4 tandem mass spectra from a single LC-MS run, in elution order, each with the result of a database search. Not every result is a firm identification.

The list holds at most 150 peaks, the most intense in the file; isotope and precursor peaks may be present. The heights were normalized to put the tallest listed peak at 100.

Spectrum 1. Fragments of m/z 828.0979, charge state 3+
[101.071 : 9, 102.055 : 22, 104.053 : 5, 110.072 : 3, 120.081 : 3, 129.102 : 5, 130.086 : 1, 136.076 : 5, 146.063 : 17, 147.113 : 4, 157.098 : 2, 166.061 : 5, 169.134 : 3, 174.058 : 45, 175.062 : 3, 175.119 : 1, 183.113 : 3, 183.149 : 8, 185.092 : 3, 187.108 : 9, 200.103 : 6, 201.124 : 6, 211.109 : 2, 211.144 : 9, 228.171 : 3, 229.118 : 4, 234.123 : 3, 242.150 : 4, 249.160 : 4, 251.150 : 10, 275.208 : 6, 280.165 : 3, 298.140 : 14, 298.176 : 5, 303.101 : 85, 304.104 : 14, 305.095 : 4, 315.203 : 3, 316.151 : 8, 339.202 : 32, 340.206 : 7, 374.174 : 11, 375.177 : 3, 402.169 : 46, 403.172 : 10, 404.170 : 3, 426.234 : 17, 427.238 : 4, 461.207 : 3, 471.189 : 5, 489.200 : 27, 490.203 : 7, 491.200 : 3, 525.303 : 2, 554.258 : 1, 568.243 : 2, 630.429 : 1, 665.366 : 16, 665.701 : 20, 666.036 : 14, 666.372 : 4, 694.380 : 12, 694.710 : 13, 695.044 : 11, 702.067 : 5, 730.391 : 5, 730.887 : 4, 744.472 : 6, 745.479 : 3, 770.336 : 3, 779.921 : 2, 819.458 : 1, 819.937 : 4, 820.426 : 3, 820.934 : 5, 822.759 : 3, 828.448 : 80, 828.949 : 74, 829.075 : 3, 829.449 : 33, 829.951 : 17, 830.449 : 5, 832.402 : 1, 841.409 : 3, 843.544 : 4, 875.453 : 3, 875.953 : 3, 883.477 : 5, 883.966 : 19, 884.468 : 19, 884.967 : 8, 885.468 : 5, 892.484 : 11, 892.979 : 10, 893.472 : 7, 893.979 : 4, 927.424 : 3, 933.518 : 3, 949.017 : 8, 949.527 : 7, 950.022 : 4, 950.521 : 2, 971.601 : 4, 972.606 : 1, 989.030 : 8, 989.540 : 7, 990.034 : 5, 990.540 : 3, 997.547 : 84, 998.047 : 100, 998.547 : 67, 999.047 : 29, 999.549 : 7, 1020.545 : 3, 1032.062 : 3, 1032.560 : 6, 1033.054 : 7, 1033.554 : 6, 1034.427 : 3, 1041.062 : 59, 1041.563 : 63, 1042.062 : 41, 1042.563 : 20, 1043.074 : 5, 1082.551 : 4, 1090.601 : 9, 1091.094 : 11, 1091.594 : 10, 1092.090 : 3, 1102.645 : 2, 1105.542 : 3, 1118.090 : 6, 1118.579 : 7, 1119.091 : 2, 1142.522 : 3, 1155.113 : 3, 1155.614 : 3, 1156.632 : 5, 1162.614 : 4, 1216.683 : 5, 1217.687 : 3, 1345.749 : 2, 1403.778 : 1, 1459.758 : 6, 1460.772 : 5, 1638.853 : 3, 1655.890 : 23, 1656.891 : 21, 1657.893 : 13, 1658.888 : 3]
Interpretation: [Acetyl]-MEVSPLQPVNENMQVNKIKKN
Reliability: firm, 99%
Theoretical neutral mass: 2481.2720 Da
Mass error: -0.0 ppm
Backbone bonds with an ion: 15 of 20
Observed mass: 2481.272 Da
Fragment assignments:
101.071,Q immonium
102.055,E immonium
104.053,M immonium
146.063,a1
157.098,int(SP-CO)
174.058,b1
175.062,b1 iso1
183.149,int(PL-CO)
185.092,int(SP)
187.108,int(VS)
201.124,int(EV-CO)
211.109,int(EV-H2O)
211.144,int(PL)
229.118,int(EV)
242.150,int(LQ)
280.165,int(SPL-H2O)
298.140,int(EVS-H2O)
298.176,int(SPL)
303.101,b2
304.104,b2 iso1
316.151,int(EVS)
339.202,int(PLQ)
340.206,int(PLQ) iso1
374.174,a3
375.177,a3 iso1
402.169,b3
403.172,b3 iso1
426.234,int(SPLQ)
427.238,int(SPLQ) iso1
461.207,a4
471.189,b4-H2O
489.200,b4
490.203,b4 iso1
554.258,int(PVNEN)
568.243,b5-H2O
630.429,y5
694.380,y18^3+
694.710,y18^3+ iso1
695.044,y18^3+ iso2
730.391,y12^2+
730.887,y12^2+ iso1
744.472,y6
745.479,y6 iso1
779.921,y13^2+
819.937,y14-NH3^2+
843.544,y7
883.477,y15-H2O^2+
883.966,y15-NH3^2+
884.468,y15-NH3^2+ iso1
884.967,y15-NH3^2+ iso2
885.468,y15-NH3^2+ iso3
892.484,y15^2+
892.979,y15^2+ iso1
949.017,y16^2+
949.527,y16^2+ iso1
950.022,y16^2+ iso2
950.521,y16^2+ iso3
971.601,y8
972.606,y8 iso1
989.030,y17-NH3^2+
989.540,y17-NH3^2+ iso1
990.034,y17-NH3^2+ iso2
990.540,y17-NH3^2+ iso3
997.547,y17^2+
998.047,y17^2+ iso1
998.547,y17^2+ iso2
999.047,y17^2+ iso3
1032.062,y18-H2O^2+
1032.560,y18-NH3^2+
1033.054,y18-NH3^2+ iso1
1033.554,y18-NH3^2+ iso2
1041.062,y18^2+
1041.563,y18^2+ iso1
1042.062,y18^2+ iso2
1042.563,y18^2+ iso3
1090.601,y19^2+
1091.094,y19^2+ iso1
1091.594,y19^2+ iso2
1092.090,y19^2+ iso3
1102.645,y9
1155.113,y20^2+
1155.614,y20^2+ iso1
1216.683,y10
1217.687,y10 iso1
1459.758,y12
1460.772,y12 iso1
1638.853,y14-NH3
1655.890,y14
1656.891,y14 iso1
1657.893,y14 iso2
1658.888,y14 iso3

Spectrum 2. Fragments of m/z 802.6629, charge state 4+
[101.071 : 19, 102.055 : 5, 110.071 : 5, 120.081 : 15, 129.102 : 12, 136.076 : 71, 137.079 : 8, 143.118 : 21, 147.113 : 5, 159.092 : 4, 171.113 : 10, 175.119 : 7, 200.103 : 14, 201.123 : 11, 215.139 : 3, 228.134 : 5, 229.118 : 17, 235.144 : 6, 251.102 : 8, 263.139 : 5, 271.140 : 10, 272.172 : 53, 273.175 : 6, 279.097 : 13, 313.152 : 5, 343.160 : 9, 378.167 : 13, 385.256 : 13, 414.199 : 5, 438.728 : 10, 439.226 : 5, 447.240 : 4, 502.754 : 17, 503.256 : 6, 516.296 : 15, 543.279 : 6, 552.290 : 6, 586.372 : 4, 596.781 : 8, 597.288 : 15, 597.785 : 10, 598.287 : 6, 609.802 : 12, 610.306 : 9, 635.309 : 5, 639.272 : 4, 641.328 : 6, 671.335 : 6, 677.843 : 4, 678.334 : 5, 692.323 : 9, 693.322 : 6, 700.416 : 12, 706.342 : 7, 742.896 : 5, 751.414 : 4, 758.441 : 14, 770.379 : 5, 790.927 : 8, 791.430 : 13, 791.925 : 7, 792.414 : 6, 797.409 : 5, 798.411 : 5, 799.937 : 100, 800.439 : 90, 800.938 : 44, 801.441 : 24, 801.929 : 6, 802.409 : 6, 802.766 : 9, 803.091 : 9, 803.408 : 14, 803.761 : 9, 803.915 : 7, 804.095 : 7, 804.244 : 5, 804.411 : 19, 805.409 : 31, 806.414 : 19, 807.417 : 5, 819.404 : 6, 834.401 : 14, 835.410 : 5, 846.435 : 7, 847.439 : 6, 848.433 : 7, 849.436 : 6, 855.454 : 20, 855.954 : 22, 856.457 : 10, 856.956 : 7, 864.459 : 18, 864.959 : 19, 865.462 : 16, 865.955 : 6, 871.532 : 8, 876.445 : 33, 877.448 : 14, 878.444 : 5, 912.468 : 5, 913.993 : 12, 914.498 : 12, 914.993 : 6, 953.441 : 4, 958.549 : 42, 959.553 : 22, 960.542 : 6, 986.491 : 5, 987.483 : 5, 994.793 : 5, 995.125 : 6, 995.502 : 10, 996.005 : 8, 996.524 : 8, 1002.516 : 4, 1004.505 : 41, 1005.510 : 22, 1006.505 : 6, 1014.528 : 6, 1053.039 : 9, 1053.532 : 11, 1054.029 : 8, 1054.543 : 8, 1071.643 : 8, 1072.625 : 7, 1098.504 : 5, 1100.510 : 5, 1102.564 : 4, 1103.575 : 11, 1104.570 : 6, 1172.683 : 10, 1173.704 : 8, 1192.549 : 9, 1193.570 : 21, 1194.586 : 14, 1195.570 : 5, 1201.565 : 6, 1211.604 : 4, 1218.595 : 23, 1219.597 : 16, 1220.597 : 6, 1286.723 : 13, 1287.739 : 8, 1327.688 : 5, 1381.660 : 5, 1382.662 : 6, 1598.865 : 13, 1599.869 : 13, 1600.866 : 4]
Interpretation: GIYKDDIAQVDYVEPSQN[Deamidated]TISLKMIPRI
Reliability: tentative, 55%
Lower-ranked matches: GIYKDDIAQVDYVEPSQ[Deamidated]NTISLKMIPRI (speculative, 35%)
The fragments leave the site open.
Observed mass: 3206.622 Da
Fragment assignments (first sequence):
101.071,Q immonium
102.055,E immonium
136.076,Y immonium
137.079,Y immonium iso1
143.118,a2
171.113,b2
200.103,int(AQ)
201.123,int(IS)
215.139,int(TI)
228.134,int(QV)
229.118,int(DI)
235.144,int(YV-CO)
251.102,int(DY-CO)
263.139,int(YV)
279.097,int(DY)
313.152,int(PSQ)
343.160,int(QVD)
378.167,int(VDY)
385.256,y3
414.199,int(AQVD)
438.728,b8^2+
439.226,b8^2+ iso1
502.754,b9^2+
503.256,b9^2+ iso1
543.279,b10-H2O^2+
552.290,b10^2+
586.372,y10^2+
609.802,b11^2+
610.306,b11^2+ iso1
692.323,b6
693.322,b6 iso1
742.896,y13-NH3^2+
751.414,y13^2+
791.430,y14-NH3^2+
791.925,y14-NH3^2+ iso1
799.937,y14^2+
800.439,y14^2+ iso1
800.938,y14^2+ iso2
801.441,y14^2+ iso3
805.409,b7
806.414,b7 iso1
807.417,b7 iso2
855.454,y15-H2O^2+
855.954,y15-H2O^2+ iso1
856.457,y15-H2O^2+ iso2
856.956,y15-H2O^2+ iso3
864.459,y15^2+
864.959,y15^2+ iso1
865.462,y15^2+ iso2
876.445,b8
877.448,b8 iso1
878.444,b8 iso2
913.993,y16^2+
914.498,y16^2+ iso1
914.993,y16^2+ iso2
986.491,b9-H2O
1004.505,b9
1005.510,b9 iso1
1006.505,b9 iso2
1053.039,y18^2+
1053.532,y18^2+ iso1
1054.029,y18^2+ iso2
1102.564,y19^2+
1103.575,b10
1104.570,b10 iso1
1201.565,b11-NH3
1218.595,b11
1219.597,b11 iso1
1220.597,b11 iso2
1286.723,y11
1381.660,b12
1382.662,b12 iso1
1598.865,y14
1599.869,y14 iso1
1600.866,y14 iso2

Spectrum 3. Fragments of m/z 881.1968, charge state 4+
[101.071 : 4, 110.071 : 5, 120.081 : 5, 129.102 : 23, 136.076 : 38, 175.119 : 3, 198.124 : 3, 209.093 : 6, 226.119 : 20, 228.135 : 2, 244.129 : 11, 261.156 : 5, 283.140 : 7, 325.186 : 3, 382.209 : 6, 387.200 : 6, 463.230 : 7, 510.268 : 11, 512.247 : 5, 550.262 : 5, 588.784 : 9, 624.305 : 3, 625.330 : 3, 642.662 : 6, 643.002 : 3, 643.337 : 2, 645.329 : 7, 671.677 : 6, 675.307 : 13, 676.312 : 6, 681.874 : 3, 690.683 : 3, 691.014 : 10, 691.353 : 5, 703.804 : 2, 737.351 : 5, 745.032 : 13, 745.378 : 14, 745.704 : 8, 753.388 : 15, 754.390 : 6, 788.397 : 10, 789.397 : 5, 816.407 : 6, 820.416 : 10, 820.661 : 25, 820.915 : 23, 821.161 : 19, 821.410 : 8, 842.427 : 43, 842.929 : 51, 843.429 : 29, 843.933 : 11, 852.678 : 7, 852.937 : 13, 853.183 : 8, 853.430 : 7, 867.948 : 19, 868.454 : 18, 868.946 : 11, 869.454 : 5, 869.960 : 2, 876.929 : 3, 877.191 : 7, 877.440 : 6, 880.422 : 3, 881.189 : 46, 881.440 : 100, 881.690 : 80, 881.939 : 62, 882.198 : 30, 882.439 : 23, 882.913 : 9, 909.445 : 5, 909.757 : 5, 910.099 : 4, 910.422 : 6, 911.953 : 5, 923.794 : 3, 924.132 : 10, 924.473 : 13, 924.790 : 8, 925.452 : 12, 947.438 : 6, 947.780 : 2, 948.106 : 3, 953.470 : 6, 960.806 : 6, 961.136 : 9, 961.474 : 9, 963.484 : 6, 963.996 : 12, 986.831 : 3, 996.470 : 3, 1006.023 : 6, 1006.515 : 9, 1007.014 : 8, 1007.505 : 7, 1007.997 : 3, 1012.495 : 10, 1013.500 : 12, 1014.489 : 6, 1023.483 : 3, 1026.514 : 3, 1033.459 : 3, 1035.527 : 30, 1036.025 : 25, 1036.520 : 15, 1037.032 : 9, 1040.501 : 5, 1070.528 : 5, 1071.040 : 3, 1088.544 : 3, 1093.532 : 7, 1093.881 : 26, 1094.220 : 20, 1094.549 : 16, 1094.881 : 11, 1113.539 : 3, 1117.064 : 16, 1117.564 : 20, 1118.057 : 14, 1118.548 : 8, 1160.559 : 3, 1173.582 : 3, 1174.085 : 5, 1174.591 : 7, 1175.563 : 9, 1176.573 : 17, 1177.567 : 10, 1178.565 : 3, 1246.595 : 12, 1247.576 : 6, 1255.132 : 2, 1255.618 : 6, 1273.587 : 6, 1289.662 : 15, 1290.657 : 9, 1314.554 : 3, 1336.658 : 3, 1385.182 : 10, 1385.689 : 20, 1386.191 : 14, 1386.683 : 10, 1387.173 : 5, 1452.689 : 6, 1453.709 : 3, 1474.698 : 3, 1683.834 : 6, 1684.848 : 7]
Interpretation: DKPANVQPYYLYGSKPLNIAYSHIYSSYRN
Reliability: good, 90%
Theoretical neutral mass: 3520.7416 Da
Mass error: +4.7 ppm
Backbone bonds with an ion: 12 of 29
Observed mass: 3520.758 Da
Fragment assignments:
101.071,Q immonium
110.071,H immonium
136.076,Y immonium
226.119,b2-H2O
244.129,b2
283.140,int(PAN)
325.186,int(VQP)
382.209,int(PANV)
510.268,int(PANVQ)
588.784,b10^2+
625.330,b6
642.662,y16^3+
643.002,y16^3+ iso1
643.337,y16^3+ iso2
645.329,b11^2+
671.677,y17^3+
690.683,y18^3+
737.351,y12^2+
745.032,y19^3+
753.388,b7
754.390,b7 iso1
820.416,y28^4+
820.661,y28^4+ iso1
820.915,y28^4+ iso2
821.161,y28^4+ iso3
876.929,parent-NH3^4+
881.189,parent^4+
881.440,parent^4+ iso1
881.690,parent^4+ iso2
881.939,parent^4+ iso3
923.794,y23^3+
963.484,y16^2+
996.470,b9-NH3
1013.500,b9
1026.514,y18-H2O^2+
1035.527,y18^2+
1036.025,y18^2+ iso1
1036.520,y18^2+ iso2
1093.532,y28^3+
1117.064,b20^2+
1117.564,b20^2+ iso1
1118.057,b20^2+ iso2
1173.582,y20^2+
1174.085,y20^2+ iso1
1174.591,parent^3+
1176.573,b10
1177.567,b10 iso1
1178.565,b10 iso2
1246.595,y21-NH3^2+
1255.132,y21^2+
1289.662,b11
1290.657,b11 iso1
1336.658,y22^2+
1385.182,y23^2+
1385.689,y23^2+ iso1
1386.191,y23^2+ iso2
1386.683,y23^2+ iso3
1452.689,b12
1683.834,y14-NH3
1684.848,y14-NH3 iso1

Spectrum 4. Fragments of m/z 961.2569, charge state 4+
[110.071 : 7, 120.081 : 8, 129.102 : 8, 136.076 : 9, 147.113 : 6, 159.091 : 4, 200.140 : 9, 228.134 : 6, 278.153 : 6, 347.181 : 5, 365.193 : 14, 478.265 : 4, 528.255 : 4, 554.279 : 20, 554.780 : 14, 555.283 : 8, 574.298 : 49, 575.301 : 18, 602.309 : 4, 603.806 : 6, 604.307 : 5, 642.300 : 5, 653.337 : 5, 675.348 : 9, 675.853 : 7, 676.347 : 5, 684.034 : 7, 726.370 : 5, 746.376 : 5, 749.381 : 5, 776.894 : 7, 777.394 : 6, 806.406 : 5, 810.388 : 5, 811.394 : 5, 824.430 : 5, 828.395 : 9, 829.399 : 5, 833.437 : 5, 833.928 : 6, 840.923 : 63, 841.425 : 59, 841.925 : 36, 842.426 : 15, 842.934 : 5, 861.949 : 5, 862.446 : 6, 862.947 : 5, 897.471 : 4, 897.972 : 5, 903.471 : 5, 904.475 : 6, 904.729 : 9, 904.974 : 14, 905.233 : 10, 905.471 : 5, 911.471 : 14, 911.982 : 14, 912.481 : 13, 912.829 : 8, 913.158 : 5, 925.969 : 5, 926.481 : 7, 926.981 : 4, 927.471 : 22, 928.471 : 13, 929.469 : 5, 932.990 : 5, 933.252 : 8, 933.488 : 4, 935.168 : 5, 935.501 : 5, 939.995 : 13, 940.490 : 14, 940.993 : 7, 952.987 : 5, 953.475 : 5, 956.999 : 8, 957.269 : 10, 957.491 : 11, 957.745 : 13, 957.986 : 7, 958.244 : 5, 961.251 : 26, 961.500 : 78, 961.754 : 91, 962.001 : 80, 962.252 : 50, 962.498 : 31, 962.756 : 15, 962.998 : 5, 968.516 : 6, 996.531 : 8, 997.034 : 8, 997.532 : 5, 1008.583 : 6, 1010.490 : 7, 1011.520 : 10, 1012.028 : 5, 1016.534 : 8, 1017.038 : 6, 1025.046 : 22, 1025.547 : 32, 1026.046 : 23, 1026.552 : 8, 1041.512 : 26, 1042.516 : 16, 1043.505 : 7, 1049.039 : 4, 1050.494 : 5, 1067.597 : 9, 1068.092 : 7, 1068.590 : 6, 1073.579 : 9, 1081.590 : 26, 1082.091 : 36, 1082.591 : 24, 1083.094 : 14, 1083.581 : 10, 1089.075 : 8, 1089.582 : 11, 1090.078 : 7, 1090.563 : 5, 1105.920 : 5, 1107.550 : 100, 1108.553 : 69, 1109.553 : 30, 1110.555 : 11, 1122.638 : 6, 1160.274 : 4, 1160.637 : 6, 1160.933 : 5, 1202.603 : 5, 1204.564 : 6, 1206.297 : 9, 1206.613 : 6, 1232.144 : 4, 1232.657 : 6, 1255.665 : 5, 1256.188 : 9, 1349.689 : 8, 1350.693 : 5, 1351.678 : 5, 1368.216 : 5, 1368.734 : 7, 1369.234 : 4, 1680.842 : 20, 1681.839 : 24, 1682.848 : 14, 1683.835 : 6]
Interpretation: NIHYNSVVNPNKATIGVGLGLPSFKPGFAEQSLMKN
Reliability: good, 90%
Theoretical neutral mass: 3840.9985 Da
Mass error: -0.0 ppm
Backbone bonds with an ion: 17 of 35
Observed mass: 3840.998 Da
Fragment assignments:
110.071,H immonium
120.081,F immonium
136.076,Y immonium
200.140,a2
228.134,b2
347.181,b3-H2O
365.193,b3
528.255,b4
574.298,y5-H2O
575.301,y5-H2O iso1
642.300,b5
675.348,y12^2+
675.853,y12^2+ iso1
726.370,b13^2+
776.894,b14^2+
777.394,b14^2+ iso1
810.388,b7-H2O
824.430,b15-H2O^2+
828.395,b7
829.399,b7 iso1
833.437,b15^2+
840.923,y15^2+
841.425,y15^2+ iso1
841.925,y15^2+ iso2
842.426,y15^2+ iso3
861.949,b16^2+
862.446,b16^2+ iso1
862.947,b16^2+ iso2
897.471,y16^2+
897.972,y16^2+ iso1
904.475,y34^4+
904.729,y34^4+ iso1
904.974,y34^4+ iso2
905.233,y34^4+ iso3
911.471,b17^2+
925.969,y17^2+
927.471,b8
928.471,b8 iso1
929.469,b8 iso2
939.995,b18^2+
940.490,b18^2+ iso1
940.993,b18^2+ iso2
956.999,parent-NH3^4+
961.251,parent^4+
961.500,parent^4+ iso1
961.754,parent^4+ iso2
962.001,parent^4+ iso3
996.531,b19^2+
997.034,b19^2+ iso1
997.532,b19^2+ iso2
1016.534,b20-NH3^2+
1017.038,b20-NH3^2+ iso1
1025.046,b20^2+
1025.547,b20^2+ iso1
1026.046,b20^2+ iso2
1026.552,b20^2+ iso3
1041.512,b9
1042.516,b9 iso1
1050.494,y9-NH3
1081.590,b21^2+
1082.091,b21^2+ iso1
1082.591,b21^2+ iso2
1083.094,b21^2+ iso3
1089.075,y21^2+
1089.582,y21^2+ iso1
1090.078,y21^2+ iso2
1204.564,y11-NH3
1349.689,y12
1350.693,y12 iso1
1680.842,y15
1681.839,y15 iso1
1682.848,y15 iso2

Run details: The origin of the sample is Homo sapiens. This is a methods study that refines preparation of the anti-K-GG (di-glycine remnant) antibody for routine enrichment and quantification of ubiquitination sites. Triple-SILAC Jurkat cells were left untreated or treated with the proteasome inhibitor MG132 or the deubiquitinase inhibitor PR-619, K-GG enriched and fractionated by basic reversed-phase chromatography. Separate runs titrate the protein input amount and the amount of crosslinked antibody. Sample conditions: extract: K-GG peptide immunoprecipitation; dose: 10 mg protein input. Method used for fragmentation: HCD.